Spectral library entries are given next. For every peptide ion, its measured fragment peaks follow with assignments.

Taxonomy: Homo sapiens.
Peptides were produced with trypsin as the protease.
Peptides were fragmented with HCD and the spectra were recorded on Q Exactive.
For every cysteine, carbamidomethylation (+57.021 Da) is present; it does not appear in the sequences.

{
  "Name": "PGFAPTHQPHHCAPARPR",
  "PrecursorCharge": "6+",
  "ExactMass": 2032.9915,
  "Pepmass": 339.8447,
  "mz": [359.034, 298.689, 175.120, 461.240, 173.131, 322.172, 155.085, 409.236, 302.155, 599.808, 147.115, 435.244, 678.300, 689.365, 288.208, 460.243, 272.177, 482.758, 213.929, 437.232, 221.965, 543.268, 461.749, 551.280, 239.114, 416.474, 404.229, 565.303, 175.075, 345.188, 253.019, 400.225, 373.193, 414.229, 330.187, 563.261, 331.159, 403.711, 248.086, 290.152, 245.081, 488.583, 217.088, 574.260, 294.901, 163.040, 199.072, 181.066, 316.988, 255.158, 299.173, 235.120, 141.103],
  "ab": [999, 368, 332, 304, 290, 264, 245, 228, 215, 212, 195, 171, 170, 166, 165, 160, 153, 141, 137, 127, 119, 118, 110, 104, 99, 96, 95, 93, 92, 92, 92, 90, 89, 88, 88, 86, 85, 83, 83, 78, 76, 74, 74, 72, 70, 66, 66, 62, 61, 58, 58, 58, 54],
  "annotation": ["", "y5²⁺", "y1", "", "", "y8³⁺", "b2", "", "b3", "y10²⁺", "", "", "", "", "", "", "y2", "y8²⁺", "", "", "", "", "", "y9²⁺", "", "", "", "", "", "", "", "", "b4", "y7²⁺", "", "", "", "", "", "", "", "y12³⁺", "", "", "", "", "", "", "", "", "", "", ""]
}
Confidence in the match: 99%